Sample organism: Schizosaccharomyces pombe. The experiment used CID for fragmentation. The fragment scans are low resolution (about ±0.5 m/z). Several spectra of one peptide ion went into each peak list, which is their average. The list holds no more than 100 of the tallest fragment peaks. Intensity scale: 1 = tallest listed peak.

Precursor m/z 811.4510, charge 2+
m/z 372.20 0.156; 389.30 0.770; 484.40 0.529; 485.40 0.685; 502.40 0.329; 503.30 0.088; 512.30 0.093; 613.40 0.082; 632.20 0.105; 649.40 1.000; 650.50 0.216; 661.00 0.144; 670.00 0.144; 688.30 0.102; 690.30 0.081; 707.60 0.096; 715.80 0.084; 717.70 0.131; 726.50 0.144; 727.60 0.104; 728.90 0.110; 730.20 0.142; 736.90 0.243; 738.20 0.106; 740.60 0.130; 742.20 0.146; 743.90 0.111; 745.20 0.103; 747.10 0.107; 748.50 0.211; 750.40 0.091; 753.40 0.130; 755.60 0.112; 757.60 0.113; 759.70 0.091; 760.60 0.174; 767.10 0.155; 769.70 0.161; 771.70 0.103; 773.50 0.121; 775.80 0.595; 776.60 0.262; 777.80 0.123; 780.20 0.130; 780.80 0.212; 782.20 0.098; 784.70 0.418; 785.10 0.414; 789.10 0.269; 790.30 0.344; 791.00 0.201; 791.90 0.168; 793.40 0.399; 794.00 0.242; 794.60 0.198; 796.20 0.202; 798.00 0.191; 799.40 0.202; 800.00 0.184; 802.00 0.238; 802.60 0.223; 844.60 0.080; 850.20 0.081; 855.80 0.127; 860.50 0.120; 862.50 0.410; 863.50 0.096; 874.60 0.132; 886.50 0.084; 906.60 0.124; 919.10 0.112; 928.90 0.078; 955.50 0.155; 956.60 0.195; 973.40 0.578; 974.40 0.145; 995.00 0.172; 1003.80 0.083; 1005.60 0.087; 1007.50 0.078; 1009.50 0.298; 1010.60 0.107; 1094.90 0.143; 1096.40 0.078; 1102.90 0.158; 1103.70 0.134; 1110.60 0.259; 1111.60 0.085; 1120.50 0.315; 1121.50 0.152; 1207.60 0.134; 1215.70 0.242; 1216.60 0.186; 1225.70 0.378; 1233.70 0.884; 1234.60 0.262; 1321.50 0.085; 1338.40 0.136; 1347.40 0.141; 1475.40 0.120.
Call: VAILDTFNVFINQK, probability 0.99
Mods: none
Cleavages seen: 10 of 13
Stretches of unproven order: V1-A2, N12-K14
Fragment annotation: {"y3-NH3": 372.20, "y3": 389.30, "y4-H2O or a5": 484.40, "y4": 502.40, "y4 M+1": 503.30, "b5": 512.30, "b6": 613.40, "y5": 649.40, "y5 M+1": 650.50, "y11 2+": 670.00, "y12 2+": 726.50, "y6": 748.50, "b7": 760.60, "precursor-H2O 2+": 802.60, "y7-H2O": 844.60, "y7": 862.50, "y7 M+1": 863.50, "b8": 874.60, "b9-H2O": 955.50, "b9-NH3": 956.60, "b9": 973.40, "b9 M+1": 974.40, "y8": 1009.50, "y8 M+1": 1010.60, "y9": 1110.60, "y9 M+1": 1111.60, "b10": 1120.50, "b10 M+1": 1121.50, "b11-H2O": 1215.70, "b11-H2O M+1": 1216.60, "y10": 1225.70, "b11": 1233.70, "b11 M+1": 1234.60}